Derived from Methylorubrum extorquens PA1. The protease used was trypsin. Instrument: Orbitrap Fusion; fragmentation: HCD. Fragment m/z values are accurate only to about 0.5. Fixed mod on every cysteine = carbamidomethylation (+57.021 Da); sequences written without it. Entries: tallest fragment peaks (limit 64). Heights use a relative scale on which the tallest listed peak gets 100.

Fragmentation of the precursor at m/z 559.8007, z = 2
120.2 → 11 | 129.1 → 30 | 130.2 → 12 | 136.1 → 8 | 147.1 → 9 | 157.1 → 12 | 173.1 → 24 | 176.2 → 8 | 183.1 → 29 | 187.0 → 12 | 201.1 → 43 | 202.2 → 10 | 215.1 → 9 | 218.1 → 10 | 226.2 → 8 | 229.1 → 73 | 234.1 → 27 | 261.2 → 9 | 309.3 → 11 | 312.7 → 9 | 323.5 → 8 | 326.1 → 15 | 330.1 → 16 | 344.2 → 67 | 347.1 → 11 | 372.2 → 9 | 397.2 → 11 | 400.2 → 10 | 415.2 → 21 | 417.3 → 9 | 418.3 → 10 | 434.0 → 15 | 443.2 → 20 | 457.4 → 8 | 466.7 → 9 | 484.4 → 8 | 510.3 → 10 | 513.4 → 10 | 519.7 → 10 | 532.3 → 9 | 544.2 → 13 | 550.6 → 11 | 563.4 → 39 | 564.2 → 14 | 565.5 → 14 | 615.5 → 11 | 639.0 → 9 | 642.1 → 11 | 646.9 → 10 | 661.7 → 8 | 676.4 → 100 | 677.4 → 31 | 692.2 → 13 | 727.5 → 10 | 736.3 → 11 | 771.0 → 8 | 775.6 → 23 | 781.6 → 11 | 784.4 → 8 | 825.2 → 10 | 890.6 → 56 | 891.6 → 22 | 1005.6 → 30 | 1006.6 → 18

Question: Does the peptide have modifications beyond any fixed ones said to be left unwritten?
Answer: Nope.

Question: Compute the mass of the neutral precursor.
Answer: Computed: 1117.587 Da. Method: (m/z − 1.00728) × 2.

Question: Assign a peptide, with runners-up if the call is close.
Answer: IDDVIESLSK
How sure: 0.99

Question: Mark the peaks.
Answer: y(6) (676.4); b(2) (229.1); b(3) (344.2); y(8) (890.6); a(2) (201.1); y(5) (563.4); y(6) M+1 (677.4); y(1)-H2O (129.1); y(9) (1005.6); y(2) (234.1); y(7) (775.6); y(8) M+1 (891.6); a(4) (415.2); b(4) (443.2); y(9) M+1 (1006.6); b(3)-H2O (326.1); y(5) M+1 (564.2); y(1) (147.1)

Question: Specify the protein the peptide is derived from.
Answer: CYTH domain-containing protein (TK0001_5342, A0A2N9AX98), residues 310 to 319 (other genes whose proteins hold it: 1).

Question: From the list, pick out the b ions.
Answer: b2, b3 and b4.

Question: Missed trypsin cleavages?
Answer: None.

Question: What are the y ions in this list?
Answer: y1, y2, y5, y6, y7, y8 and y9.